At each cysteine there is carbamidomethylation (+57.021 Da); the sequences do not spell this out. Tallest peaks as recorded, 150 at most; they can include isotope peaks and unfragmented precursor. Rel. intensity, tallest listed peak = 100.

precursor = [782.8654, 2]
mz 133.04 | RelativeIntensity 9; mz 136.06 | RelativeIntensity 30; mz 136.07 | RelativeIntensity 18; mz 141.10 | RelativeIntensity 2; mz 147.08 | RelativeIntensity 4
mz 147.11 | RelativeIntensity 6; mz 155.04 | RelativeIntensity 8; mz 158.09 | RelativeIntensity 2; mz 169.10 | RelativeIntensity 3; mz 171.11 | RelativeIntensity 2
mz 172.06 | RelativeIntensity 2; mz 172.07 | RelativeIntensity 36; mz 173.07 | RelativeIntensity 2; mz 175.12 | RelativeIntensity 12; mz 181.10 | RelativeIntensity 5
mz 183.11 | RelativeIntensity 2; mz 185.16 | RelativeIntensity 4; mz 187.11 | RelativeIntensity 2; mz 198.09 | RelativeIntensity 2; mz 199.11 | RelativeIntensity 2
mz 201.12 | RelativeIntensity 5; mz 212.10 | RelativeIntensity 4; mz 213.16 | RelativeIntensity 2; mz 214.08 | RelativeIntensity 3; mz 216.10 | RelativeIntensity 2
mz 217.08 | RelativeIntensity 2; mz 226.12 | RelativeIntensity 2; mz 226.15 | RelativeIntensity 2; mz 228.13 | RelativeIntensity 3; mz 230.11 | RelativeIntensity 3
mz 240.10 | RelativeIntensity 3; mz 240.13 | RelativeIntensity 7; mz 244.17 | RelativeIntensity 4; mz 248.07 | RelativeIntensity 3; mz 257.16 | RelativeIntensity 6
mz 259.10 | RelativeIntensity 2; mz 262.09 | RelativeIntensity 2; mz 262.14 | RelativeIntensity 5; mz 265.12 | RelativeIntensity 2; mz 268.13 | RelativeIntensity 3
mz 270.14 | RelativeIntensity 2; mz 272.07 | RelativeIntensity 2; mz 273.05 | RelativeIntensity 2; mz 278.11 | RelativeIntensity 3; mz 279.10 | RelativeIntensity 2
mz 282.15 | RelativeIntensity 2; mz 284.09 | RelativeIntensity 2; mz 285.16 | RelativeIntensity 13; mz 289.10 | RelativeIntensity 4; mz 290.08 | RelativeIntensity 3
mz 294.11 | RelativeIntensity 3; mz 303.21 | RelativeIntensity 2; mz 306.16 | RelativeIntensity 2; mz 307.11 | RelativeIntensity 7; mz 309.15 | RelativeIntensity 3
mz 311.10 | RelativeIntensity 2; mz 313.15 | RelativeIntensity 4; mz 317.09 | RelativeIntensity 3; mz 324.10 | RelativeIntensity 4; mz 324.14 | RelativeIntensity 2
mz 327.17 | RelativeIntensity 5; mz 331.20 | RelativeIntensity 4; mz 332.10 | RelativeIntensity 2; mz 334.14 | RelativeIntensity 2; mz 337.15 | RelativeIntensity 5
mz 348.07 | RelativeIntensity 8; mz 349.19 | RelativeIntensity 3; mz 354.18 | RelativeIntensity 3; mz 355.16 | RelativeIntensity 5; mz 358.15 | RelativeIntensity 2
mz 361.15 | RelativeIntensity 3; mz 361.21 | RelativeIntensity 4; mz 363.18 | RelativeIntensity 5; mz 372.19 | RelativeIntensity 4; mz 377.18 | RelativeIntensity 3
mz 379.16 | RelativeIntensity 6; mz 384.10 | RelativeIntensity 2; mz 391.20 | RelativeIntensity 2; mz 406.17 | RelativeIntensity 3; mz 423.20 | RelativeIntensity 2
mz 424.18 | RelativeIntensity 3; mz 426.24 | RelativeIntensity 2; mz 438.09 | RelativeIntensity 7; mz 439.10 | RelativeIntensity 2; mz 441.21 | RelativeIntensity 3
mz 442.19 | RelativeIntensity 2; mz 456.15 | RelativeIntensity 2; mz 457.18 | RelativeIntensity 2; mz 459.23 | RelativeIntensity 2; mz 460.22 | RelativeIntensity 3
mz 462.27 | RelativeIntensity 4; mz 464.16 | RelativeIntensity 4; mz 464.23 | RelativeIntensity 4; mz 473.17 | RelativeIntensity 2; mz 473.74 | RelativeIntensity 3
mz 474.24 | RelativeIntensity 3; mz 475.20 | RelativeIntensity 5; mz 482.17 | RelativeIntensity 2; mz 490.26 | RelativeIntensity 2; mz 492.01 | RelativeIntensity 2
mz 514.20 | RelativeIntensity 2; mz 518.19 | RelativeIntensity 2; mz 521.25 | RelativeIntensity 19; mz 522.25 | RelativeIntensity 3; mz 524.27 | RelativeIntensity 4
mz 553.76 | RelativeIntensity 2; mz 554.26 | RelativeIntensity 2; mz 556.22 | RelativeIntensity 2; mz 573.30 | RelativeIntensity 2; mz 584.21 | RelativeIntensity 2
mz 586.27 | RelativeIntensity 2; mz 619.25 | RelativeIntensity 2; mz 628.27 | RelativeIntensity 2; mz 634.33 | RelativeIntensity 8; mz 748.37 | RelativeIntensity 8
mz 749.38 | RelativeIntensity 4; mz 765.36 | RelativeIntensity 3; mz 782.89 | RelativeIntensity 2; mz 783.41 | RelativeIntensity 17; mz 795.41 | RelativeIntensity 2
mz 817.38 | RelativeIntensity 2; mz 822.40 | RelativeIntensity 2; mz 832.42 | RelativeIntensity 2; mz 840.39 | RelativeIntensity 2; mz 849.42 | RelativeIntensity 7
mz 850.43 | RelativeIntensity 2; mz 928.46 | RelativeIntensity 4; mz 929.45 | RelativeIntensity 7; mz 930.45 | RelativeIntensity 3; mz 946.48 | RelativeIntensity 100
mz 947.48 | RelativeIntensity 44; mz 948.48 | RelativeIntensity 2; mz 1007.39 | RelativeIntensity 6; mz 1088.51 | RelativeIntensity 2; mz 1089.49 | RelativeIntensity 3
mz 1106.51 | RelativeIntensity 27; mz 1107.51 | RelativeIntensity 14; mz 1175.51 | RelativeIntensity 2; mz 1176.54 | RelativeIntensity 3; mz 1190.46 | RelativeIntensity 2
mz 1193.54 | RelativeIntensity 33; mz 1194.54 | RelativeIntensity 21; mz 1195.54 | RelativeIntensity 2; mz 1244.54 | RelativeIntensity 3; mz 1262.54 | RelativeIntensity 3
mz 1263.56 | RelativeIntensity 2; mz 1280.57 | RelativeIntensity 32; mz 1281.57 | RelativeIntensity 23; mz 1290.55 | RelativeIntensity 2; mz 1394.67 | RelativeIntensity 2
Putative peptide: GNLSSCPTNLGTGMR, probability 0.99
Modifications: only the fixed ones
Precursor mass error: +1.8 ppm
Intensity explained: 62%
Bond coverage: 13 of 14
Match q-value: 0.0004
Order not fixed by the main ion series: G1-N2
Peak assignments: 133.04 is Imm-C(cam), 155.04 is b2-NH3, 158.09 is y1-NH3, 171.11 is LG internal, 172.07 is b2, 173.07 is b2 13C, 175.12 is y1, 181.10 is PT-H2O internal, 183.11 is LS-H2O internal, 198.09 is TN-H2O internal, 199.11 is PT internal, 201.12 is LS internal, 216.10 is TN internal, 228.13 is NL internal, 248.07 is SC internal, 257.16 is a3, 268.13 is b3-NH3, 285.16 is b3, 306.16 is y2, 313.15 is PTN internal, 354.18 is b4-H2O, 355.16 is b4-NH3, 363.18 is y3, 372.19 is b4, 426.24 is PTNL internal, 441.21 is b5-H2O, 442.19 is b5-NH3, 459.23 is b5, 464.23 is y4, 473.74 is y9++, 474.24 is y9++ 13C, 521.25 is y5, 522.25 is y5 13C, 553.76 is y10++, 554.26 is y10++ 13C, 619.25 is b6, 634.33 is y6, 748.37 is y7, 749.38 is y7 13C, 849.42 is y8, 850.43 is y8 13C, 928.46 is y9-H2O, 929.45 is y9-NH3, 930.45 is y9-NH3 13C, 946.48 is y9, 947.48 is y9 13C, 948.48 is y9 13C2, 1088.51 is y10-H2O, 1089.49 is y10-NH3, 1106.51 is y10, 1107.51 is y10 13C, 1193.54 is y11, 1194.54 is y11 13C, 1195.54 is y11 13C2, 1263.56 is y12-NH3, 1280.57 is y12, 1281.57 is y12 13C

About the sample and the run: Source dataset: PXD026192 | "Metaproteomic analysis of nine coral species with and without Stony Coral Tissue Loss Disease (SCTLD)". Metaproteomic survey of the coral holobiont in nine reef-building coral species sampled as apparently healthy colonies or colonies with Stony Coral Tissue Loss Disease (SCTLD), to find molecular traits of disease progression shared across species. The runs here cover six species. Conditions of this sample: organism: Meandrina meandrites; material: coral nubbin (tissue with skeleton). The proteins were cleaved with trypsin. Spectrometer: Orbitrap Fusion Lumos.